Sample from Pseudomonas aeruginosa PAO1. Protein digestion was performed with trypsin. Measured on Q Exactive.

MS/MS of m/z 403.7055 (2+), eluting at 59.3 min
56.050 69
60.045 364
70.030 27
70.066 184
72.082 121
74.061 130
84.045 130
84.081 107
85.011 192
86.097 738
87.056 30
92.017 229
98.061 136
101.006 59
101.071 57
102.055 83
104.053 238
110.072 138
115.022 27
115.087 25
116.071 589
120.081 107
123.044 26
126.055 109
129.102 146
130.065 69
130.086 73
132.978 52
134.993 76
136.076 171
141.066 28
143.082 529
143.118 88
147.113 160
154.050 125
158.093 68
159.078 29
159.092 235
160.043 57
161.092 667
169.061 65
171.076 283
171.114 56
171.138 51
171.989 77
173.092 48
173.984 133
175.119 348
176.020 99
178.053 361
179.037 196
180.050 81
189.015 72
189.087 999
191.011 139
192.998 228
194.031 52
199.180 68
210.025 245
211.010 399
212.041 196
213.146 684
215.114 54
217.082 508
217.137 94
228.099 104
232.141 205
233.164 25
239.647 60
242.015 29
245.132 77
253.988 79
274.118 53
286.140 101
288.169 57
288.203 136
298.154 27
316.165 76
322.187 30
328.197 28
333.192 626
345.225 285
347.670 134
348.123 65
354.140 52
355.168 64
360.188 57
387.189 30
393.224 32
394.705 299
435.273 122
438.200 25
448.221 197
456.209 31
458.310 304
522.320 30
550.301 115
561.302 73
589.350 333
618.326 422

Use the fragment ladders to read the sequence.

Neutral precursor mass: 805.396 Da, from m/z 403.7055 at charge 2+.

y ions read from the C-terminal end; the starting point is water plus a proton (19.018):
y1 147.113: +128.095 = K
y2 333.192: +186.079 = W
y3 448.221: +115.029 = D
y4 561.302: +113.081 = L/I
y5 618.326: +57.024 = G
Going from the last y ion to the whole peptide (MH+): 188.08 = tentatively G + M, or S + T, order unknown

These singly charged ions give only part of the sequence: [gap 188.08]GLDWK. L = Leu or Ile.

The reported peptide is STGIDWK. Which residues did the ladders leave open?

- ST: calculated 188.080, observed 188.08
The whole peptide comes to 805.397 Da, against 805.396 measured.

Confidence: 0.99
Peak assignments: 147.113 [y1], 333.192 [y2], 448.221 [y3], 561.302 [y4], 618.326 [y5], 360.188 [y6²⁺], 189.087 [b2], 129.102 [y1-H2O], 130.086 [y1-NH3], 316.165 [y2-NH3], 171.076 [b2-H2O], 228.099 [b3-H2O], 456.209 [b5-H2O], 60.045 [a1], 161.092 [a2], 394.705 [parent-H2O²⁺], 286.140 [int. GID], 387.189 [int. TGID], 74.061 [imm. T], 84.081 [imm. K-NH3], 86.097 [imm. L/I], 159.092 [imm. W]
Probable co-eluting peptide: SEMLIGR/2 at m/z 403.22, with 175.119 [y1], 217.082 [b2], 232.141 [y2], 345.225 [y3], 348.123 [b3], 458.310 [y4], 589.350 [y5]